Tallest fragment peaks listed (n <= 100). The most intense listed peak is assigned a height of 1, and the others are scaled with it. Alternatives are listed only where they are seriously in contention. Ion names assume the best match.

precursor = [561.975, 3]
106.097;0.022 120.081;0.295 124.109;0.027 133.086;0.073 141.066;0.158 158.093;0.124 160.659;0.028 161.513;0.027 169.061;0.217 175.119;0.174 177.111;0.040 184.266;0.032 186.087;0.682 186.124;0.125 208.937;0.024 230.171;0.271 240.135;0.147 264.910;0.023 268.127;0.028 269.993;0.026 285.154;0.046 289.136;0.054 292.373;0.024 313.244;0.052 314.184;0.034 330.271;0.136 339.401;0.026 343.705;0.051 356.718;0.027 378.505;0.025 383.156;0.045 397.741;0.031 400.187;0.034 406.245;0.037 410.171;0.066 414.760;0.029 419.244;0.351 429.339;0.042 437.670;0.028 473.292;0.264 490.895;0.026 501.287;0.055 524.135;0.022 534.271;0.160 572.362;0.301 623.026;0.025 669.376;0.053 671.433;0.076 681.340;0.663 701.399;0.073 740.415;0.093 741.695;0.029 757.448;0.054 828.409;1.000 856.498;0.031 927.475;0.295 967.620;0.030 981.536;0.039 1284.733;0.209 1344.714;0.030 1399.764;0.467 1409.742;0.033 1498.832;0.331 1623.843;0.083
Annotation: 828.409 y6 | 186.087 b2 | 681.340 y5 | 1399.764 y9 | 419.244 y3 | 1498.832 y10 | 572.362 int(VDK(+229.16)) | 120.081 immonium F | 927.475 y7 | 230.171 whole tag | 473.292 int(DK(+229.16)) | 169.061 b2-NH3 | 1284.733 y8 | 175.119 y1 | 534.271 y4 | 158.093 a2 | 740.415 b5-NH3 | 671.433 int(VDK(+229.16)V) | 410.171 int(FFD) | 757.448 b5 | 289.136 y2-NH3 | 285.154 b3 | 383.156 b4-NH3 | 400.187 b4 | 268.127 b3-NH3
Proposed peptide: ANVDK(+229.16)VFFDLMR 99%
Mods: a TMT 6/10/11-plex tag on K5; Molecular formula: C74[13C]4H123N18[15N]O20S; Monoisotopic mass: 1682.9017 Da; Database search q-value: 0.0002; Observed mass: 1682.903 Da; Order not fixed by the main ion series: A1-N2, L10-M11

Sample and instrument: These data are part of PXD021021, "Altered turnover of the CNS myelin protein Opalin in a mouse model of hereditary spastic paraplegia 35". organism=Mus musculus. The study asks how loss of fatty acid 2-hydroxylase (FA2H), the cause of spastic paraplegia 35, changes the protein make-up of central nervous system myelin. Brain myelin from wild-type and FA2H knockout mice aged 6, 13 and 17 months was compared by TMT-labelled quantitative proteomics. Sample conditions: material: brain myelin; mixed conditions: wild type and FA2H knockout at 6, 13 and 17 months. Enzymatic digestion was performed using trypsin. Analysis was carried out on LTQ Orbitrap Velos. Fragments with a clear isotope pattern were recalculated as singly charged ions.